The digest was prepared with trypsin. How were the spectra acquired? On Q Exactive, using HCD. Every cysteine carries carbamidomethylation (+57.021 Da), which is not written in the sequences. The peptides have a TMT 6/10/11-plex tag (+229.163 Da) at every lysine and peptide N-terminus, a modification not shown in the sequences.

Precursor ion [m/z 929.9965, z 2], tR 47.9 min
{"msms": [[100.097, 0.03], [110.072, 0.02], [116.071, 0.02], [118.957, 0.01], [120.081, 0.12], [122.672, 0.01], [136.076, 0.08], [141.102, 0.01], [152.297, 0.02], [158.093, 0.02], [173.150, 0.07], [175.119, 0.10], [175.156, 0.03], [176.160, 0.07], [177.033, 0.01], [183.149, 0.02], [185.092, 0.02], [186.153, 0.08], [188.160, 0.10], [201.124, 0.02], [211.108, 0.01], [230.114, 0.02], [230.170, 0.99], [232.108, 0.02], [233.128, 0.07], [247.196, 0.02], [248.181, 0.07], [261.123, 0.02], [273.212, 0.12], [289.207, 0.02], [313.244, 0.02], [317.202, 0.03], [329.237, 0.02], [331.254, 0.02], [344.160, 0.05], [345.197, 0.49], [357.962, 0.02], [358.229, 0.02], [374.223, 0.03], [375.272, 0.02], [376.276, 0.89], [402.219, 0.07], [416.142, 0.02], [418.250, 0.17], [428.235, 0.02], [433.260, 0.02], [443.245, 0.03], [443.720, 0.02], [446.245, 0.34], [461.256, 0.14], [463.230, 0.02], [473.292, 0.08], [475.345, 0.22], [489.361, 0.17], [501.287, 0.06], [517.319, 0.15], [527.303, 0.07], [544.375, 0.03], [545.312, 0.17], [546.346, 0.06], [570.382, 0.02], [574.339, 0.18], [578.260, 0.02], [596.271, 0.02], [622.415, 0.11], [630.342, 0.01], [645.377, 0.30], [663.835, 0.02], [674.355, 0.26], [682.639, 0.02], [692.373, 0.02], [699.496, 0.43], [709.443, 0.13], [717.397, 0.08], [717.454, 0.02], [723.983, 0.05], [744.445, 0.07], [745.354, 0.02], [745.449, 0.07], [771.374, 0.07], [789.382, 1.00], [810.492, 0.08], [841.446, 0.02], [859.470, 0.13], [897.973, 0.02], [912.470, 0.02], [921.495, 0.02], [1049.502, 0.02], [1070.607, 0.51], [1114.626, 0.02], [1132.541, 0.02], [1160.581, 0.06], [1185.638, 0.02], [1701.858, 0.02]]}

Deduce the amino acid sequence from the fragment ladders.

The precursor ion (m/z 929.9965, charge 2+) has a neutral mass of 1857.978 Da.

Reading from the C-terminal end, the y series starts at water plus a proton (19.018):
y1 376.276: +357.258 = K(+229.16)
y2 475.345: +99.069 = V
y3 622.415: +147.070 = F
y4 709.443: +87.028 = S
y5 810.492: +101.049 = T
y7 1070.607: +260.115 = a gap that fits L/I + M(+15.99), or P + Y (order open)
y8 1185.638: +115.031 = D
From the final y ion to the whole peptide (MH+): 673.35 = unidentified residues

b-ion ladder, read starting at the N-terminus, from a single proton (1.007):
b1 345.197: +344.190 = D with the terminal +229.16
b2 446.245: +101.048 = T
b3 545.312: +99.067 = V
b4 674.355: +129.043 = E
b5 789.382: +115.027 = D
b7 1049.502: +260.120 = a gap that fits L/I + M(+15.99), or P + Y (order open)

These steps get as far as DTVED[260.120]TSFVK, leaving the gaps open.

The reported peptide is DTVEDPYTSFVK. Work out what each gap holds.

260.120: PY, 260.116 by calculation
The whole peptide comes to 1857.977 Da, against 1857.978 measured.

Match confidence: 99%
Fragment matches: 376.28: y1 | 475.35: y2 | 622.42: y3 | 709.44: y4 | 810.49: y5 | 1070.61: y7 | 1185.64: y8 | 345.20: b1 | 446.25: b2 | 545.31: b3 | 674.36: b4 | 789.38: b5 | 1049.50: b7 | 428.24: b2-H2O | 527.30: b3-H2O | 771.37: b5-H2O | 1132.54: b8-H2O | 317.20: a1 | 418.25: a2 | 517.32: a3 | 201.12: int. TV | 233.13: int. PY-CO | 261.12: int. PY | 596.27: int. PYTSF | 120.08: imm(F) | 136.08: imm(Y) | 230.17: tag ion